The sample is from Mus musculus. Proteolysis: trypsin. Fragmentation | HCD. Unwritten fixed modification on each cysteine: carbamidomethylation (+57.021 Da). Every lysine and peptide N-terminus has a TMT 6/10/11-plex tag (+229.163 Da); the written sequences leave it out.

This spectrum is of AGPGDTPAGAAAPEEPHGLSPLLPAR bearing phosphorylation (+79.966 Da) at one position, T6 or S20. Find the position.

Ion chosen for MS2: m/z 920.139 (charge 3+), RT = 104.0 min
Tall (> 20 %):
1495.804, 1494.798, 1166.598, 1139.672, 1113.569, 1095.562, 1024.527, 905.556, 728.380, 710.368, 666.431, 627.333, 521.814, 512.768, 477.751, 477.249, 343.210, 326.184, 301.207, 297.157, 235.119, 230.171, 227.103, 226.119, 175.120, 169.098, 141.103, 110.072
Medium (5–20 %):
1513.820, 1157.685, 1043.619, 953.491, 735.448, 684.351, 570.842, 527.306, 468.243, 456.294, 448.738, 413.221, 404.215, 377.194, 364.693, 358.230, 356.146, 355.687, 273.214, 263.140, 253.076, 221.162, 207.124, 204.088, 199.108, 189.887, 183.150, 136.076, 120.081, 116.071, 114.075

The modification is on S20: AGPGDTPAGAAAPEEPHGLS(+79.97)PLLPAR. It is S20, and not T6, that fits b6 at 728.380, b11 at 1095.562 and b12 at 1166.598.

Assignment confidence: 0.99
Marked peaks: 110.072 -> Imm-H; 141.103 -> PA-CO internal; 169.098 -> PA internal; 175.120 -> y1; 199.108 -> TP internal; 207.124 -> PH-CO internal; 226.119 -> PAG internal; 227.103 -> PE internal; 230.171 -> intact tag; 235.119 -> PH internal; 273.214 -> a1; 297.157 -> PAGA internal; 301.207 -> b1; 326.184 -> y3-NH3; 343.210 -> y3; 356.146 -> PEE internal; 358.230 -> b2; 456.294 -> y4; 521.814 -> y10-H3PO4++; 627.333 -> b5; 666.431 -> y6; 710.368 -> b6-H2O; 728.380 -> b6; 735.448 -> y7-H3PO4; 905.556 -> y9-H3PO4; 953.491 -> b9; 1024.527 -> b10; 1095.562 -> b11; 1139.672 -> y11-H3PO4; 1166.598 -> b12; 1494.798 -> y14-H3PO4; 1495.804 -> y14-H3PO4 isotope